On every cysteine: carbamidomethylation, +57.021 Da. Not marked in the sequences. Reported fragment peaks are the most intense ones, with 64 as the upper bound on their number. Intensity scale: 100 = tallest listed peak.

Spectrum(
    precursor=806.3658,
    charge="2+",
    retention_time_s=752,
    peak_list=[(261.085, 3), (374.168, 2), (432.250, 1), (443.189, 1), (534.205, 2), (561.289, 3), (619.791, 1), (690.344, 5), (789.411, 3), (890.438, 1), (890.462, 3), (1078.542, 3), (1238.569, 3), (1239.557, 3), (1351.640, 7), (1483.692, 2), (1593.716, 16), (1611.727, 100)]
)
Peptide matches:
1. EMICSTTVEEREK [99%]
Theoretical neutral mass: 1610.7280 Da; Error: -6.8 ppm; Share of listed intensity explained: 84%; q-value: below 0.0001; Order not fixed by the main ion series: E1-M2, S5-T6, R11-K13
What each peak is: 432.250 = y3, 561.289 = y4, 690.344 = y5, 789.411 = y6, 890.462 = y7, 1078.542 = y9, 1238.569 = y10, 619.791 = y10^2, 1351.640 = y11, 374.168 = b3, 534.205 = b4, 1611.727 = precursor

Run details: Proteins were proteolysed with trypsin.